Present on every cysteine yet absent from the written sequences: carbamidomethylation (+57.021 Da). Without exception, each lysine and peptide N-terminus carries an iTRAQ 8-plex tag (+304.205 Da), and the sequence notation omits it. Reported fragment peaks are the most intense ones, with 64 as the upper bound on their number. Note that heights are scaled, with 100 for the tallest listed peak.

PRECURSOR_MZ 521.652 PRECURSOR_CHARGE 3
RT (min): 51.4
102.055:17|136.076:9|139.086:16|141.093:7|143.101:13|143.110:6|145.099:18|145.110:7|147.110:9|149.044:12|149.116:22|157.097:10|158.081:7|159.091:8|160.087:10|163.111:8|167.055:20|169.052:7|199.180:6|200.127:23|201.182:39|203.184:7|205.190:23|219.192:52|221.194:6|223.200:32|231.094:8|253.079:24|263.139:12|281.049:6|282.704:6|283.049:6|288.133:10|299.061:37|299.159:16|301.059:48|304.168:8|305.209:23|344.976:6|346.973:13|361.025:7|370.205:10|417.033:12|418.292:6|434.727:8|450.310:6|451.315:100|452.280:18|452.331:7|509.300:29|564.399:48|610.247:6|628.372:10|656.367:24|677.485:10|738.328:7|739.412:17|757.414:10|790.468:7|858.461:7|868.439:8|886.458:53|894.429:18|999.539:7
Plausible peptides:
1) FGFTEILK 99%
Modified residues: only the fixed ones | Formula: C61[13C]14H119N15[15N]2O18 | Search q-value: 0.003 | Source protein: TBC1 domain family member 15 (C7M84_015840, A0A423SPN3) | Residues: 300-307 | Neutral mass: 1561.934 Da | Stretches of unproven order: none
What each peak is:
  102.055 imm(E)
  282.704 y2^2+
  305.209 tag ion
  451.315 y1
  452.280 b1
  509.300 b2
  564.399 y2
  628.372 a3
  656.367 b3
  677.485 y3
  757.414 b4
  858.461 a5
  868.439 b5-H2O
  886.458 b5
  999.539 b6

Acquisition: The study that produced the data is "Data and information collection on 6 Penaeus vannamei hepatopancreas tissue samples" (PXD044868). Sample species: Penaeus vannamei. Digestion of the proteins employed trypsin. The instrument in this experiment was Q Exactive HF.